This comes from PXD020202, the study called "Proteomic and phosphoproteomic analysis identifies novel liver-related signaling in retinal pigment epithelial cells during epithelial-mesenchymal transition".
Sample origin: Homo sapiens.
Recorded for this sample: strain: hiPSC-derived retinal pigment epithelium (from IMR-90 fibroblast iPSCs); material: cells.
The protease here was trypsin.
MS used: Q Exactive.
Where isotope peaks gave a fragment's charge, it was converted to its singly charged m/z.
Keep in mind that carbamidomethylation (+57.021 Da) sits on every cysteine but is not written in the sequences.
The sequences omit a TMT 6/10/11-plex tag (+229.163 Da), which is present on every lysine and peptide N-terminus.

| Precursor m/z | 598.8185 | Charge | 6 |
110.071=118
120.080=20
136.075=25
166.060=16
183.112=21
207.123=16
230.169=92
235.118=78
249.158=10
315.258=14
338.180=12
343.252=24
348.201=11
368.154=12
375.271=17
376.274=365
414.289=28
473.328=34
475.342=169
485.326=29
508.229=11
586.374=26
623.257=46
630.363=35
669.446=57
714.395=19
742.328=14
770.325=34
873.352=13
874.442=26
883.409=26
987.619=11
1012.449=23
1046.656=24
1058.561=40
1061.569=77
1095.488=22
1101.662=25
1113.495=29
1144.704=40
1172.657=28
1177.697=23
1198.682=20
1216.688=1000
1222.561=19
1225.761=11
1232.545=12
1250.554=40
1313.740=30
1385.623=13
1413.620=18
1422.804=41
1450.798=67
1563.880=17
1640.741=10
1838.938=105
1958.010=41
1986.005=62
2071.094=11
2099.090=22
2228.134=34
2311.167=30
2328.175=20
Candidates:
  LATDKNDPHLCDFIETHYLNEQVK - 99%
Modified residues: only the fixed ones | Molecular formula: C151[13C]12H254N37[15N]3O48S | Calculated monoisotopic mass: 3586.8699 Da | Intensity explained: 78% | Bonds covered: 15 of 23 | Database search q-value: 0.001 | Species: Homo sapiens | Precursor neutral mass: 3586.867 Da
Fragment ions:
110.071=118 immonium H
120.080=20 immonium F
136.075=25 immonium Y
166.060=16 n/a
183.112=21 n/a
207.123=16 PH-CO internal
230.169=92 intact tag
235.118=78 PH internal
249.158=10 n/a
315.258=14 a1
338.180=12 n/a
343.252=24 b1
348.201=11 PHL internal
368.154=12 ETH internal
375.271=17 n/a
376.274=365 y1
414.289=28 b2
473.328=34 n/a
475.342=169 y2
485.326=29 n/a
508.229=11 PHLC internal
586.374=26 y3-NH3
623.257=46 PHLCD internal
630.363=35 b4
669.446=57 n/a
714.395=19 n/a
742.328=14 n/a
770.325=34 PHLCDF internal
873.352=13 n/a
874.442=26 n/a
883.409=26 n/a
987.619=11 b5
1012.449=23 n/a
1046.656=24 n/a
1058.561=40 n/a
1061.569=77 n/a
1095.488=22 n/a
1101.662=25 b6
1113.495=29 n/a
1144.704=40 n/a
1172.657=28 n/a
1177.697=23 n/a
1198.682=20 b7-H2O
1216.688=1000 b7
1222.561=19 n/a
1225.761=11 n/a
1232.545=12 n/a
1250.554=40 n/a
1313.740=30 b8
1385.623=13 n/a
1413.620=18 n/a
1422.804=41 a9
1450.798=67 b9
1563.880=17 b10
1640.741=10 n/a
1838.938=105 b12
1958.010=41 a13
1986.005=62 b13
2071.094=11 a14
2099.090=22 b14
2228.134=34 b15
2311.167=30 b16-H2O
2328.175=20 n/a